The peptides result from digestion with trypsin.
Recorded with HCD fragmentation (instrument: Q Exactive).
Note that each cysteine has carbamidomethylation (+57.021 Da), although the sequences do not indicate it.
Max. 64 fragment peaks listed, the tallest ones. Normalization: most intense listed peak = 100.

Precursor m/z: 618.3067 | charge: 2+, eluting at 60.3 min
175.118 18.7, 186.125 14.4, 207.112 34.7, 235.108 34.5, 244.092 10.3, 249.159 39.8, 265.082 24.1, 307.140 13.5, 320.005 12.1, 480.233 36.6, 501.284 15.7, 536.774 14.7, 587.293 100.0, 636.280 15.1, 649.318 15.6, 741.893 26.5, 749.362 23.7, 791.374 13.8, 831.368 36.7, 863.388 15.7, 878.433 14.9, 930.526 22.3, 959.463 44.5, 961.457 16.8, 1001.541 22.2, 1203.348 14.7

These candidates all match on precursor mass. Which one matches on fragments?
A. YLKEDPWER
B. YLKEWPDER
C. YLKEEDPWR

The answer is YLKEDPWER, option A. Matched ions (b and y): 7 for A, 5 for B and 5 for C.

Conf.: very strong
Peak identities:
- 587.293: y4
- 959.463: y7
- 249.159: a2
- 831.368: y6
- 480.233: y7++
- 175.118: y1
- 649.318: b5
- 536.774: y8++